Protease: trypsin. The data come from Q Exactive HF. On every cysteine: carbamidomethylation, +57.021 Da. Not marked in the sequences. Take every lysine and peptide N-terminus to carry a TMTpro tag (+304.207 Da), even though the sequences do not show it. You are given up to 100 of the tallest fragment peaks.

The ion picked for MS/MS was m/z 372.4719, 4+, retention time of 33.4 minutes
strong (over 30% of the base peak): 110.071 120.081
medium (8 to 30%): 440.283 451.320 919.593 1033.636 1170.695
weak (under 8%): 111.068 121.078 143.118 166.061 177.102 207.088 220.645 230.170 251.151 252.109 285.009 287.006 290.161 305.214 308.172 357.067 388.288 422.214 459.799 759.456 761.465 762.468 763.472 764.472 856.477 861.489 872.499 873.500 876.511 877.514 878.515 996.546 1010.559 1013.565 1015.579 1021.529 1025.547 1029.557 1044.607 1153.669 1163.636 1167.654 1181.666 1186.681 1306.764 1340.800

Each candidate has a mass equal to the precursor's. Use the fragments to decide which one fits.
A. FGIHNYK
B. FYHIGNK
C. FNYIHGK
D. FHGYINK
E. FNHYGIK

A, sequence FGIHNYK. Matched b and y fragment ions: 3 for A, 1 for B, 1 for C, 1 for D and 1 for E.

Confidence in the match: 85%
Ion assignments: 110.071 immonium H; 120.081 immonium F; 251.151 internal IH; 252.109 internal HN; 305.214 tag ion; 308.172 internal GIH; 422.214 internal GIHN; 451.320 y1; 759.456 b4; 856.477 b5-17; 873.500 b5